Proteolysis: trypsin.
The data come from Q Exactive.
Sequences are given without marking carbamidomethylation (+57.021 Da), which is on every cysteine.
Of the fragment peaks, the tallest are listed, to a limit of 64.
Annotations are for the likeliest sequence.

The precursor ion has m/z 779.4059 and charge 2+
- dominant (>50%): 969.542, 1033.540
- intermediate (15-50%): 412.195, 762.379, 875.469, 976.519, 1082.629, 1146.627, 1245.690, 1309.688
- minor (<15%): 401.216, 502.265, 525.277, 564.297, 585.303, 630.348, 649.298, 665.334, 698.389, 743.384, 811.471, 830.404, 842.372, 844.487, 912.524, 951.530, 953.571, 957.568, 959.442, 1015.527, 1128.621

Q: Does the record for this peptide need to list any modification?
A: Yes, this peptide has oxidation on M9.

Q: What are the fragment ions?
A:
401.22: y3
502.27: y4
649.30: y5
762.38: y6
875.47: y7
976.52: y8
1033.54: y9
1146.63: y10
1309.69: y11
525.28: b4
585.30: y5-CH4SO
698.39: y6-CH4SO
811.47: y7-CH4SO
912.52: y8-CH4SO
969.54: y9-CH4SO
1015.53: y9-H2O
1082.63: y10-CH4SO
1128.62: y10-H2O
1245.69: y11-CH4SO
665.33: b6-H2O

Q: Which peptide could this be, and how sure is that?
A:
* TFYLGTLLM(+15.99)TPER - almost certain

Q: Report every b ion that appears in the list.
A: b4.